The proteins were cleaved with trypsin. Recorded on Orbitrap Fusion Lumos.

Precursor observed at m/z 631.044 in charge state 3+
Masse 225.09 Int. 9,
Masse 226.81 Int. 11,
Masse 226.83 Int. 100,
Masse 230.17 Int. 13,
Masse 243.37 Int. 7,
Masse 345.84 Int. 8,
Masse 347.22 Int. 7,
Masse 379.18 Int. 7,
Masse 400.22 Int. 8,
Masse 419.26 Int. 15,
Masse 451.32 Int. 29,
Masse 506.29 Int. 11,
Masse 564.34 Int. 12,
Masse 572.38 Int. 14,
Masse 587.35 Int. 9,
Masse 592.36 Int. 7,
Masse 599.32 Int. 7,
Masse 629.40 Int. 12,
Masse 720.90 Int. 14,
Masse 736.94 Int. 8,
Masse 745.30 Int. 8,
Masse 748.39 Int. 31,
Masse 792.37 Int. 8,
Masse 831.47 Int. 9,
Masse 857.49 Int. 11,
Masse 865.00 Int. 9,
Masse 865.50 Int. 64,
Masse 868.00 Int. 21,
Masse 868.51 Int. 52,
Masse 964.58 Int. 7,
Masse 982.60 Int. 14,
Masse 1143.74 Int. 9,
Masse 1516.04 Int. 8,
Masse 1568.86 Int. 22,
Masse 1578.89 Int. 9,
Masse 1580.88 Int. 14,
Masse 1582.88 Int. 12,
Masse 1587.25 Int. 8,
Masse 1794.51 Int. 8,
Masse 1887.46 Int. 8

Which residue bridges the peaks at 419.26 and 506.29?
The step is 87.03; serine (S) has residue mass 87.03 and matches it.

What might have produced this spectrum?
[TMTpro]-NSQNPYK[TMTpro]K[TMTpro]
Est. probability: 99%

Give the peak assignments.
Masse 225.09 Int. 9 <unknown>,
Masse 226.81 Int. 11 <unknown>,
Masse 226.83 Int. 100 <unknown>,
Masse 230.17 Int. 13 <unknown>,
Masse 243.37 Int. 7 <unknown>,
Masse 345.84 Int. 8 <unknown>,
Masse 347.22 Int. 7 <unknown>,
Masse 379.18 Int. 7 <unknown>,
Masse 400.22 Int. 8 <unknown>,
Masse 419.26 Int. 15 <b1>,
Masse 451.32 Int. 29 <y1>,
Masse 506.29 Int. 11 <b2>,
Masse 564.34 Int. 12 <unknown>,
Masse 572.38 Int. 14 <y4^2>,
Masse 587.35 Int. 9 <unknown>,
Masse 592.36 Int. 7 <unknown>,
Masse 599.32 Int. 7 <unknown>,
Masse 629.40 Int. 12 <y5^2>,
Masse 720.90 Int. 14 <b7^2>,
Masse 736.94 Int. 8 <y7^2>,
Masse 745.30 Int. 8 <unknown>,
Masse 748.39 Int. 31 <b4>,
Masse 792.37 Int. 8 <unknown>,
Masse 831.47 Int. 9 <unknown>,
Masse 857.49 Int. 11 <unknown>,
Masse 865.00 Int. 9 <unknown>,
Masse 865.50 Int. 64 <unknown>,
Masse 868.00 Int. 21 <unknown>,
Masse 868.51 Int. 52 <unknown>,
Masse 964.58 Int. 7 <unknown>,
Masse 982.60 Int. 14 <unknown>,
Masse 1143.74 Int. 9 <y4>,
Masse 1516.04 Int. 8 <unknown>,
Masse 1568.86 Int. 22 <unknown>,
Masse 1578.89 Int. 9 <unknown>,
Masse 1580.88 Int. 14 <unknown>,
Masse 1582.88 Int. 12 <unknown>,
Masse 1587.25 Int. 8 <unknown>,
Masse 1794.51 Int. 8 <unknown>,
Masse 1887.46 Int. 8 <unknown>

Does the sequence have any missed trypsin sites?
1 altogether: after K7.

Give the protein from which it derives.
Putative membrane protein (Bd2826, Q6MJF2), residues 258 to 265.